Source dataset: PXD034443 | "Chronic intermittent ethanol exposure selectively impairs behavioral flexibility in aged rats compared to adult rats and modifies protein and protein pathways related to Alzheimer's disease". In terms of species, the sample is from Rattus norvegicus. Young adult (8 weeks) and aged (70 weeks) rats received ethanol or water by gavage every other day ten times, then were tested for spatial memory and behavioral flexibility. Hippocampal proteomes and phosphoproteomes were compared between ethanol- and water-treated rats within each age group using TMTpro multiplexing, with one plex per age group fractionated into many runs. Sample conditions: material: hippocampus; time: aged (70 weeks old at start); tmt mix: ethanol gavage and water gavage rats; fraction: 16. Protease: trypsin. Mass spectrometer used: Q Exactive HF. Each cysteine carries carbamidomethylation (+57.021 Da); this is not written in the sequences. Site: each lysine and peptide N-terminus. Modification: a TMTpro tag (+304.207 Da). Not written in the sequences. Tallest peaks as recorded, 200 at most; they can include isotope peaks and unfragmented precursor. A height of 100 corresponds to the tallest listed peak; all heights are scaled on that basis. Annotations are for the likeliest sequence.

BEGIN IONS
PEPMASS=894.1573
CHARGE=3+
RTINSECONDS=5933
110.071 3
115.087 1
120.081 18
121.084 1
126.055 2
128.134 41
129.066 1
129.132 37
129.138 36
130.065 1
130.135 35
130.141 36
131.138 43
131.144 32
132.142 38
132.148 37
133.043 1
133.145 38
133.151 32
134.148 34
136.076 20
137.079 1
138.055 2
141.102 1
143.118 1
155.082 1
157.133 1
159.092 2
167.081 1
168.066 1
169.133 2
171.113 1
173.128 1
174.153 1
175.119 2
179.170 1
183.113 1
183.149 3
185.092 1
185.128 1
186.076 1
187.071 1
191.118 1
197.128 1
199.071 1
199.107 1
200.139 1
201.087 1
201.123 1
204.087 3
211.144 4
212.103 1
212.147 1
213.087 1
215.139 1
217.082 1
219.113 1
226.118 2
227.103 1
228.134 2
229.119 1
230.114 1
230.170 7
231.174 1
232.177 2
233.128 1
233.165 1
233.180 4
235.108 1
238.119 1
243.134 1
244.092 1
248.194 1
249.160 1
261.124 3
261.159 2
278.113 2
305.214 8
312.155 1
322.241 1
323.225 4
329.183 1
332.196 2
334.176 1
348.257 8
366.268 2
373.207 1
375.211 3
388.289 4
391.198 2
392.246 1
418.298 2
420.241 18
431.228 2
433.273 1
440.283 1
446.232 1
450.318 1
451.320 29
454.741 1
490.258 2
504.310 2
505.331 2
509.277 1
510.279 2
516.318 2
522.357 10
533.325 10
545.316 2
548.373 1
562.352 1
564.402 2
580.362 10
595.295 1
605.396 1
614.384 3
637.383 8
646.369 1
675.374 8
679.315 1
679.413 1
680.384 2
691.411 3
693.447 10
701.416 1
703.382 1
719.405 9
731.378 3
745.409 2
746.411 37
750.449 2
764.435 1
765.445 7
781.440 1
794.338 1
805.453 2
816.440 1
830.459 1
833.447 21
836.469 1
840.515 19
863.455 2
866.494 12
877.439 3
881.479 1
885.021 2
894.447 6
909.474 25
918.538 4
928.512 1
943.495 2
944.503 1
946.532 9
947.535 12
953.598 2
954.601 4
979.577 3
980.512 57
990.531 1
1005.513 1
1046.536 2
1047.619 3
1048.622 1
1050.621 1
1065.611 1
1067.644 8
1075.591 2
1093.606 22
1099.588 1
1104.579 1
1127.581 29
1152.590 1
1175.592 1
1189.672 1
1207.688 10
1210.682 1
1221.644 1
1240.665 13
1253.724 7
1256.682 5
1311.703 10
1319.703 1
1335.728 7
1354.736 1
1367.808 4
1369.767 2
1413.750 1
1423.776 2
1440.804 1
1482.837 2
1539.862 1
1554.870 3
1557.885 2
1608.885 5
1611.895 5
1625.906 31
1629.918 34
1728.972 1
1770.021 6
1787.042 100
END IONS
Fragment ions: 451.320 (y1); 522.357 (y2); 637.383 (y3); 765.445 (y4); 866.494 (y5); 979.577 (y6); 1256.682 (y8); 1369.767 (y9); 1440.804 (y10); 433.273 (b2); 504.310 (b3); 675.374 (b5); 746.411 (b6); 909.474 (b7); 980.512 (b8); 1127.581 (b9); 1240.665 (b10); 1311.703 (b11); 505.331 (y2-NH3); 1423.776 (y10-NH3); 881.479 (a7); 1099.588 (a9); 129.066 (internal AG); 157.133 (internal LA-CO); 185.128 (internal LA); 187.071 (internal DA); 191.118 (internal AF-CO); 197.128 (internal LT-H2O); 200.139 (internal NL-CO); 212.103 (internal TQ-H2O); 215.139 (internal LT); 219.113 (internal AF); 228.134 (internal NL); 230.114 (internal TQ); 233.165 (internal FL-CO); 235.108 (internal AY); 244.092 (internal QD); 261.159 (internal FL); 278.113 (internal YN); 329.183 (internal NLT); 332.196 (internal AFL); 391.198 (internal LYN); 120.081 (immonium F); 136.076 (immonium Y); 305.214 (whole tag); 128.134 (tag reporter); 129.132 (tag reporter); 129.138 (tag reporter); 130.135 (tag reporter); 130.141 (tag reporter); 131.138 (tag reporter); 131.144 (tag reporter); 132.142 (tag reporter); 132.148 (tag reporter); 133.145 (tag reporter); 133.151 (tag reporter); 134.148 (tag reporter); 121.084 (immonium F M+1); 137.079 (immonium Y M+1)
Call: GAAGNAYAFLALYNLTQDAK
Posterior probability: 0.99
Formula: C110[13C]14H192N26[15N]4O35 | Monoisotopic mass: 2679.4517 Da | Precursor mass error: -0.6 ppm | Bonds covered: 16 of 19 | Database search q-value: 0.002 | Taxon: Rattus norvegicus | Order not fixed by the main ion series: G1-A2, G4-N5, Y13-N14